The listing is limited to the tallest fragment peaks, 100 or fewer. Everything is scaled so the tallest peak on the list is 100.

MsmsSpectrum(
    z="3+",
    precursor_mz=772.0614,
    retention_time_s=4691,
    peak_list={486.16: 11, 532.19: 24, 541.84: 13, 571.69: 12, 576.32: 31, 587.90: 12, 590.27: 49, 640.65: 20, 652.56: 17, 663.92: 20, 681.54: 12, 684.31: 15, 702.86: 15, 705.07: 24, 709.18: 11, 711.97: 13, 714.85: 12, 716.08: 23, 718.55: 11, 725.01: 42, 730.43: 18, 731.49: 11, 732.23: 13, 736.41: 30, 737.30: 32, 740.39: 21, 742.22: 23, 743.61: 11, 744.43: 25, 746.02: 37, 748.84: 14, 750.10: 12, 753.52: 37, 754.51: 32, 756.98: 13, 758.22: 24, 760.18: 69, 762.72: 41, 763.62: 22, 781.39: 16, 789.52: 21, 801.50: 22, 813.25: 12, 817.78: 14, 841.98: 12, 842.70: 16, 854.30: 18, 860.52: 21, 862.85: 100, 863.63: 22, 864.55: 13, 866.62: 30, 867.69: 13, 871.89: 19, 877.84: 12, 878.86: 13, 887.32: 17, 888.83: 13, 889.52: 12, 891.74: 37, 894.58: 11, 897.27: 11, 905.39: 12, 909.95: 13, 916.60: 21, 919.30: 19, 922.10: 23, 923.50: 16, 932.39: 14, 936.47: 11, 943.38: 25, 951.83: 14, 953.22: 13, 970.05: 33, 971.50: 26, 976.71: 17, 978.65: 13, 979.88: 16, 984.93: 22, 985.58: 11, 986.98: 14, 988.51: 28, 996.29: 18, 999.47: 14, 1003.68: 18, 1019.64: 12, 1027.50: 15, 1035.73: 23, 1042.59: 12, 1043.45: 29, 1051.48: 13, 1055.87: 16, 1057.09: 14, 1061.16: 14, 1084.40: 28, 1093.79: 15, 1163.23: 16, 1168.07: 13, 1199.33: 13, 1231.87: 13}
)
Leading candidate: DLFTLFESPLYQEDWLGLK
Reliability: 0.99
Elemental formula: C111H160N22O32; Precursor error: +2.4 ppm; Explained intensity: 22%; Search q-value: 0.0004; Measured neutral mass: 2313.162 Da
Ion assignments:
y14^2: 862.85
b5: 590.27
y12^2: 725.01
y16^2: 970.05
b6: 737.30
y9^2: 576.32
b7: 866.62
y8: 988.51
y13^2: 789.52
y7: 860.52
b11^2: 663.92
b16^2: 999.47
b7 isotope: 867.69
y11^2: 681.54

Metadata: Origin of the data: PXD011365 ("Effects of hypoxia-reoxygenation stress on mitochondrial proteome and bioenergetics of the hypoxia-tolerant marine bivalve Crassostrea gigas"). Sample: Magallana gigas. Experimental condition: material: gill mitochondria. Digestion protease: trypsin. The technique used to fragment the peptides was CID. The fragment scans are low resolution (about ±0.5 m/z).